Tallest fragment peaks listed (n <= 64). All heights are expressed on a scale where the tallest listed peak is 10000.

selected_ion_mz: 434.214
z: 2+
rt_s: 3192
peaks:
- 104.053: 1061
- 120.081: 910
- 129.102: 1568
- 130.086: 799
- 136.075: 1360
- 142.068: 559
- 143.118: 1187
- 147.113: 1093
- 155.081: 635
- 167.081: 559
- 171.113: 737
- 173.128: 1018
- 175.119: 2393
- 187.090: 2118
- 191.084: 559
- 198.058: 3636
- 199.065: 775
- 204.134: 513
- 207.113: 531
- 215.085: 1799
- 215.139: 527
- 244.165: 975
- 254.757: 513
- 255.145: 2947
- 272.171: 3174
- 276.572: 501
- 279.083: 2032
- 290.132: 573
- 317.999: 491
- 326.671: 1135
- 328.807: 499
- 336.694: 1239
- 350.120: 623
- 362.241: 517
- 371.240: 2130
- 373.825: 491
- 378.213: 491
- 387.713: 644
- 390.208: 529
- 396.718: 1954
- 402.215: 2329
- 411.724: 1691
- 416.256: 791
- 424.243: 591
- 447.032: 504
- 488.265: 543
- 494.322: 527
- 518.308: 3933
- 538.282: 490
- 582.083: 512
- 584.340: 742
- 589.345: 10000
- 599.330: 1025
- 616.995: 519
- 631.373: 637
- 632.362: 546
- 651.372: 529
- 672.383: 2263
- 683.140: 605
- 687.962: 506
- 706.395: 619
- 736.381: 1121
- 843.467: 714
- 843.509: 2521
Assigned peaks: y1+ +R = 175.12, y2+ +P = 272.17, y3+ +V = 371.24, y4+ +F = 518.31, y5+ +A = 589.35, y6+ +M(+15.99) = 736.38, b2+ +MM(+15.99) = 279.08, b3+ +A = 350.12, y2-NH3+ = 255.15, y6-CH4SO+ = 672.38, b2-CH4SO+ = 215.09, parent-CH4SO++ = 402.22, imm. M = 104.05, imm. F = 120.08
Best match: MM(+15.99)AFVPR
Match confidence: probable, 90%
Other contenders: M(+15.99)MAFVPR (outside chance, 10%)
The doubt is over which residue is modified.
Mods: oxidation on M2 | Chemical formula: C38H62N10O9S2 | Calculated mass: 866.4143 Da | Matched intensity: 46% | Cleavages seen: 6 of 6 | Observed mass: 866.413 Da | Residues whose order the peaks leave open: none

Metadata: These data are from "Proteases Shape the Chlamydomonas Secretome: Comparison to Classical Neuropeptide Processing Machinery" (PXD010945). Sample: Chlamydomonas reinhardtii. The proteins had been digested by trypsin. MS instrument: Orbitrap Fusion.